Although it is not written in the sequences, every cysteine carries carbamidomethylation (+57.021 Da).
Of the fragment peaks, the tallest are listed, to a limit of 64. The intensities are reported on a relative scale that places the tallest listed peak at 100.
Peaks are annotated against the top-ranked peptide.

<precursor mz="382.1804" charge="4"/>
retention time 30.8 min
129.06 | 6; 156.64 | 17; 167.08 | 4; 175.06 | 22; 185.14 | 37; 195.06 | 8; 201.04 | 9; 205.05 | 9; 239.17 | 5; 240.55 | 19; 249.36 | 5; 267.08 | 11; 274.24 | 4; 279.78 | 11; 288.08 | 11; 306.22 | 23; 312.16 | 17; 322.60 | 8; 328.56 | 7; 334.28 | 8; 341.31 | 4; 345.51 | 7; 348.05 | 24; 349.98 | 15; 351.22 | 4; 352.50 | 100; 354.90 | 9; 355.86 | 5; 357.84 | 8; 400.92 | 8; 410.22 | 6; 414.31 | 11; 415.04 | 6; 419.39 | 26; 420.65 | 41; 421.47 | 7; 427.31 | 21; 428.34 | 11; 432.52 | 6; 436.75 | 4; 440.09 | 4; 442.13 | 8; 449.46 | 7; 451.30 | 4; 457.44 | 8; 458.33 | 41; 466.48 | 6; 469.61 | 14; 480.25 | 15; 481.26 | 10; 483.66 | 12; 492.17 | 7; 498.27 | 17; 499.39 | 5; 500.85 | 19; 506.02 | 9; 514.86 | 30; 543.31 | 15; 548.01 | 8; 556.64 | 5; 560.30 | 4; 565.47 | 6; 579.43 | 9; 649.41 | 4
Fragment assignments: 156.64 = y2(2+); 175.06 = y1; 185.14 = y3(2+); 239.17 = a2; 267.08 = b2; 306.22 = y5(2+) or b7(3+); 312.16 = y2; 414.31 = b3; 420.65 = y10(3+); 458.33 = b7(2+); 480.25 = y4-H2O; 498.27 = y4; 499.39 = y4 M+1; 514.86 = b8(2+); 543.31 = b4; 579.43 = b9(2+)
Ranking:
1. [Formyl]-THFEKEDLEGHR: 0.85
Formula: C65H96N20O23
Precursor error: -2.1 ppm
Matched intensity: 38%
Cleavages seen: 8 of 11
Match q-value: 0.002

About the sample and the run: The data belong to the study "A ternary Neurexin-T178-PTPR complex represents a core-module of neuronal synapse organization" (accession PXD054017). Organisms in this study: Mus musculus and Rattus norvegicus. The sample: material: brain membrane fraction; treatment: affinity purification with anti-TAFA2; method: Orbitrap Elite, CID top10. Proteins were cut into peptides with trypsin. Fragmentation type: CID. Fragments were measured at unit resolution, so match them within 0.5 m/z.